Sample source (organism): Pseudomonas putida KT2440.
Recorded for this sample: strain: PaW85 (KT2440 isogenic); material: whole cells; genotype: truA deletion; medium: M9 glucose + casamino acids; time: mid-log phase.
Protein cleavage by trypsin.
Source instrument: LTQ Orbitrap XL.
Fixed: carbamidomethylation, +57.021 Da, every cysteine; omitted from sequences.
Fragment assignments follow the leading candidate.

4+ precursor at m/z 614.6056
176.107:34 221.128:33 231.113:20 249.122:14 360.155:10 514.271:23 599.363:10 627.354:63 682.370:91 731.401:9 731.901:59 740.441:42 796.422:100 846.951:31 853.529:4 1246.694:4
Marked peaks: y7 731.401, y12 1246.694, b5 514.271, b6 +I 627.354, b7 +I 740.441, b8 +L 853.529, b5-NH3++ 249.122, a6 599.363
Best hit: RNVSGIILLDKPLGFTSNAALQK
Confidence: probable, 90%
Also possible: n/a
Modified residues: none; Theoretical neutral mass: 2454.3958 Da; Error: -1.0 ppm; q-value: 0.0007; Protein: tRNA pseudouridine synthase B (truB, A0A140FWQ8); Protein positions: 9-31; Taxon: Pseudomonas putida; Precursor neutral mass: 2454.393 Da; Residues whose order the peaks leave open: R1-G5, L9-K11, P12-T16, S17-K23